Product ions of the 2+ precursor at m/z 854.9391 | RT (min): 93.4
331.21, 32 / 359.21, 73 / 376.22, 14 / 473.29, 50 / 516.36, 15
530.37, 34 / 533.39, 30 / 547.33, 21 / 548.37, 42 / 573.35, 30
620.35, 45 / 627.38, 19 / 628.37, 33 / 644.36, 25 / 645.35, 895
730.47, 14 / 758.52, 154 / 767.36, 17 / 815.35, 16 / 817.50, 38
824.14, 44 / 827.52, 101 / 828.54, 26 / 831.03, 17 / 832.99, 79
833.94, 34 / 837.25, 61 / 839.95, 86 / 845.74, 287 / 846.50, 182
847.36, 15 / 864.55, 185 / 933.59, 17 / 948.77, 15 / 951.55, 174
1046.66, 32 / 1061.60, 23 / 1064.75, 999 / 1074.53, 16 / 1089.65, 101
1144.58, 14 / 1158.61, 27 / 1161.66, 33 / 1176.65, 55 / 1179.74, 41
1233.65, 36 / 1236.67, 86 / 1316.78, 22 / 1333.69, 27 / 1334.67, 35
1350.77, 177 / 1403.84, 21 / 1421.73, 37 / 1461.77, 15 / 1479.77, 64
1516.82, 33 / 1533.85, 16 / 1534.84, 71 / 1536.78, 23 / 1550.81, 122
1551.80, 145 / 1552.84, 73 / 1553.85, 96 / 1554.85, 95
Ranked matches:
  (tmt)-ENGDLSPFSGTSLR (99%)
Elemental formula: C70[13C]4H118N19[15N]O26
Theoretical neutral mass: 1707.8631 Da
Error: +0.3 ppm
Share of listed intensity explained: 69%
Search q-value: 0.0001
Organism: Homo sapiens
Order taken from the database: P7-F8
Peak labels:
331.21, 32 <a_1> / 359.21, 73 <b_1> / 376.22, 14 <?> / 473.29, 50 <b_2> / 516.36, 15 <y_5-NH3>
530.37, 34 <b_3> / 533.39, 30 <y_5> / 547.33, 21 <?> / 548.37, 42 <?> / 573.35, 30 <?>
620.35, 45 <y_6> / 627.38, 19 <b_4-H2O> / 628.37, 33 <b_4-NH3> / 644.36, 25 <?> / 645.35, 895 <b_4>
730.47, 14 <?> / 758.52, 154 <b_5> / 767.36, 17 <?> / 815.35, 16 <?> / 817.50, 38 <a_6>
824.14, 44 <?> / 827.52, 101 <b_6-H2O> / 828.54, 26 <?> / 831.03, 17 <?> / 832.99, 79 <?>
833.94, 34 <?> / 837.25, 61 <?> / 839.95, 86 <?> / 845.74, 287 <?> / 846.50, 182 <?>
847.36, 15 <?> / 864.55, 185 <y_8> / 933.59, 17 <y_9-H2O> / 948.77, 15 <?> / 951.55, 174 <y_9>
1046.66, 32 <y_10-H2O> / 1061.60, 23 <a_8> / 1064.75, 999 <y_10> / 1074.53, 16 <?> / 1089.65, 101 <b_8>
1144.58, 14 <?> / 1158.61, 27 <b_9-H2O> / 1161.66, 33 <y_11-H2O> / 1176.65, 55 <b_9> / 1179.74, 41 <y_11>
1233.65, 36 <b_10> / 1236.67, 86 <y_12> / 1316.78, 22 <b_11-H2O> / 1333.69, 27 <y_13-NH3> / 1334.67, 35 <b_11>
1350.77, 177 <y_13> / 1403.84, 21 <b_12-H2O> / 1421.73, 37 <b_12> / 1461.77, 15 <?> / 1479.77, 64 <?>
1516.82, 33 <b_13-H2O> / 1533.85, 16 <?> / 1534.84, 71 <b_13> / 1536.78, 23 <?> / 1550.81, 122 <?>
1551.80, 145 <?> / 1552.84, 73 <?> / 1553.85, 96 <?> / 1554.85, 95 <?>

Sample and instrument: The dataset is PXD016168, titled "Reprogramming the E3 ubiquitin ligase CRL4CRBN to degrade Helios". The sample under study is from Homo sapiens. The sample: run type: fraction series; strain: Jurkat; material: cells; health: T-cell acute lymphoblastic leukemia cell line; time: 4 hours; tmt channels: vehicle (DMSO) x3, ALV1 1 µM, ALV2 1 µM; fraction: 21. Protein cleavage by trypsin. MS2 spectra: CID, acquired on Orbitrap Fusion Lumos. Fragment m/z values are accurate only to about 0.5.